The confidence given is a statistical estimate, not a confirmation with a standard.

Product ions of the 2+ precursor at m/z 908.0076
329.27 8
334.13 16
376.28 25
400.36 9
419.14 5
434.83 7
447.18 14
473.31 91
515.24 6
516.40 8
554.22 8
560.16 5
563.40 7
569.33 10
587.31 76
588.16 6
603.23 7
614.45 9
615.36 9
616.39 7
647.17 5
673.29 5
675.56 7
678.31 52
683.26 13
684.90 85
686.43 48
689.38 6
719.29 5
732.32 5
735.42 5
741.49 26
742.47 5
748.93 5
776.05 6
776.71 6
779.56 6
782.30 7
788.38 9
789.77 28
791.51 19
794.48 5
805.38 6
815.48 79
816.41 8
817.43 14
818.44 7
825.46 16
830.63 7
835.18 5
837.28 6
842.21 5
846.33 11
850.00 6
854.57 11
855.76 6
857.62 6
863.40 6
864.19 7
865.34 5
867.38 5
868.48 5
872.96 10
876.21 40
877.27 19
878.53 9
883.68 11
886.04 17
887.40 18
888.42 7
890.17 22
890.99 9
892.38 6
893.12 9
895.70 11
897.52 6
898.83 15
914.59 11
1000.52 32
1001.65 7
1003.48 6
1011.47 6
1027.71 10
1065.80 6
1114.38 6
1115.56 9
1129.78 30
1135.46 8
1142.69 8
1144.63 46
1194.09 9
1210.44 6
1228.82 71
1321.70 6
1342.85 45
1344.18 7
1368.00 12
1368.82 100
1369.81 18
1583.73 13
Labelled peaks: 334.13 b3, 376.28 y1, 447.18 b4, 473.31 y2, 516.40 a5, 569.33 y3-H2O, 587.31 y3, 588.16 y3 M+1, 673.29 b6, 684.90 y10 2+, 686.43 y4, 741.49 y11 2+, 788.38 b7, 815.48 y5, 816.41 y5 M+1, 897.52 y6-NH3, 898.83 parent-H2O 2+, 914.59 y6, 1000.52 b9, 1001.65 b9 M+1, 1027.71 y7, 1142.69 y8, 1228.82 b11, 1342.85 b12, 1368.82 y10, 1369.81 y10 M+1
Proposed peptide: VYALPEDLVEVNPK[TMT6plex] (99%)
Chemical formula: C81[13C]4H136N17[15N]O25 | Calculated monoisotopic mass: 1814.0029 Da | Precursor error: -1.2 ppm | Explained intensity: 52% | Bonds covered: 10 of 13 | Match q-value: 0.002 | Protein's organism: Homo sapiens | Order not fixed by the main ion series: V1-A3, P5-E6

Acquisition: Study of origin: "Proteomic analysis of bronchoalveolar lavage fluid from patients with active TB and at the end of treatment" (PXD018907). Derived from Homo sapiens. Experimental condition: material: bronchoalveolar lavage fluid supernatant; mixed groups: active TB pretreatment and end of treatment in one TMT set; extract: albumin and IgG depleted, C18 StageTip fractionated peptides; fraction: fraction 3. Proteins were proteolysed with trypsin. MS2 spectra: CID, acquired on Orbitrap Fusion Lumos. MS2 resolution: low (0.5 m/z tolerance).